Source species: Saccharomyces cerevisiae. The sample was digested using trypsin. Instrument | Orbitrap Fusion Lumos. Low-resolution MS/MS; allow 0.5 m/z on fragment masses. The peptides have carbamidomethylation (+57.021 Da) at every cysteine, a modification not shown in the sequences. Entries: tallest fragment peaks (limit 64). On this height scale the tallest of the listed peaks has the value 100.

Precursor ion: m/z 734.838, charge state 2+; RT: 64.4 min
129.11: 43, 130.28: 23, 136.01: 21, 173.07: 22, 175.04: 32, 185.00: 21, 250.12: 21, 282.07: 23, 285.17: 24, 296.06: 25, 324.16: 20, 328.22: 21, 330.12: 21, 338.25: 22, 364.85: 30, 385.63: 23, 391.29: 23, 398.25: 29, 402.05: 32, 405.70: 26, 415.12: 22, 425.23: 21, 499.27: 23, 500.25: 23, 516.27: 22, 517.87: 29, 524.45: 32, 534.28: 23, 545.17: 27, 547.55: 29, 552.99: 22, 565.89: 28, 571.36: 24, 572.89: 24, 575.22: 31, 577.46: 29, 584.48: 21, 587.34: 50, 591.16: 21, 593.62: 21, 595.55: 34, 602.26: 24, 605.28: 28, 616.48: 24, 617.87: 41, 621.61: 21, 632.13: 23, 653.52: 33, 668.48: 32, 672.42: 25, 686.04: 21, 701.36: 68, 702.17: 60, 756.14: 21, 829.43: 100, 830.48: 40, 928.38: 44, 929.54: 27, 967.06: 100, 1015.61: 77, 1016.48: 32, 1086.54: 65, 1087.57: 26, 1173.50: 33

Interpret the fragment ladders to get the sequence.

In neutral form, the 2+ precursor at m/z 734.838 has a mass of 1467.661 Da.

The y ladder begins at 19.018 (water plus a proton) and is read from the C-terminus:
y1 175.04: +156.02 = R
y3 402.05: +227.01 = maybe A + R, or K/Q + V, or L/I + N; order not shown
y4 516.27: +114.22 = N
y5 587.34: +71.07 = A
y6 701.36: +114.02 = N
y7 829.43: +128.07 = K/Q
y8 928.38: +98.95 = V
y9 1015.61: +87.23 = S
y10 1086.54: +70.93 = A
y11 1173.50: +86.96 = S
Whole peptide (MH+) minus the last y ion: 295.17 = an unassigned stretch

These steps get as far as <gap 295.17>SASV(K/Q)NAN<gap 227.01>R, leaving the gaps open.

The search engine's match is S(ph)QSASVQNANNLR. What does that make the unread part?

- S(ph)Q: calculated 295.057, observed 295.17
- NL: calculated 227.127, observed 227.01
Calculated mass 1467.647 Da; observed 1467.661 Da.

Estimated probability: 99%
Peak identities:
mz,ion
175.04,y1
285.17,b3-98
296.06,b2
402.05,y3
415.12,y7^2+
499.27,y4-17 or y9-18^2+
516.27,y4
587.34,y5
686.04,precursor-98^2+
701.36,y6
829.43,y7
830.48,y7 13C
928.38,y8
929.54,y8 13C
1015.61,y9
1016.48,y9 13C
1086.54,y10
1087.57,y10 13C
1173.50,y11